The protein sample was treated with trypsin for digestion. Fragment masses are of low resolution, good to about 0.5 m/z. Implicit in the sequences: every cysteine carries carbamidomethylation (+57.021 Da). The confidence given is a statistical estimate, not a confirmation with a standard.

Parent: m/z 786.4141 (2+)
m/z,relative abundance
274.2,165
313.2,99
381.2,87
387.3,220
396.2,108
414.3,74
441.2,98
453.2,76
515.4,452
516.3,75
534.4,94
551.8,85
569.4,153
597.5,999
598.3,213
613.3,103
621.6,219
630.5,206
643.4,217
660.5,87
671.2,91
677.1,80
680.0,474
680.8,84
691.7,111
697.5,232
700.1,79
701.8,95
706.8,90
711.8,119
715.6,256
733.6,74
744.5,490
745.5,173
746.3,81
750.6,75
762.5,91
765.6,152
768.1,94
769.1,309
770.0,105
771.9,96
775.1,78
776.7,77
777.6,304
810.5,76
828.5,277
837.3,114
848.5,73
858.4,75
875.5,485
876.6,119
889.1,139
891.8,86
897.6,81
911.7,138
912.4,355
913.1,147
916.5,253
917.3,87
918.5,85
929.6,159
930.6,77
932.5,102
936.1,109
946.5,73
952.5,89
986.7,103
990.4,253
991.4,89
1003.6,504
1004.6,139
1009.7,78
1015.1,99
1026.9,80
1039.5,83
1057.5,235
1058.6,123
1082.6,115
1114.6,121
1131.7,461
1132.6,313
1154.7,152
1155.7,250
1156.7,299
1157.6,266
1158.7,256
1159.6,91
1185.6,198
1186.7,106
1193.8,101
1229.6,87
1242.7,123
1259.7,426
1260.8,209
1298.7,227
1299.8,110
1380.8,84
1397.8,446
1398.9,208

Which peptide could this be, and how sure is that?
AAAVQQQMTQQLVR (almost certain)

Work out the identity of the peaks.
1003.6 (y8), 744.5 (y6), 875.5 (y7), 680.0 (y11++), 1131.7 (y9), 515.4 (y4), 1397.8 (b13), 1259.7 (y10), 1132.6 (y9 isotope), 777.6 (prec-H2O++), 828.5 (b8), 715.6 (y12++), 1057.5 (b10), 697.5 (b7), 1298.7 (b12), 387.3 (y3), 643.4 (y5), 1260.8 (y10 isotope), 1398.9 (b13 isotope), 630.5 (y10++), 1185.6 (b11), 745.5 (y6 isotope), 274.2 (y2), 929.6 (b9), 569.4 (b6), 1004.6 (y8 isotope), 1058.6 (b10 isotope), 1114.6 (y9-NH3), 876.6 (y7 isotope), 1299.8 (b12 isotope), 1186.7 (b11 isotope), 313.2 (b4), 441.2 (b5), 1039.5 (b10-H2O), 930.6 (b9 isotope), 810.5 (b8-H2O), 516.3 (y4 isotope), 858.4 (y7-NH3)

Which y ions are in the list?
y2, y3, y4, y5, y6, y7, y8, y9, y10, y11 and y12.

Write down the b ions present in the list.
b4, b5, b6, b7, b8, b9, b10, b11, b12 and b13.

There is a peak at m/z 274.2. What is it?
For m/z 274.2, the assignment is y2: the last 2 residues (VR), charge 1+.

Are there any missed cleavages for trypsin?
No missed cleavages.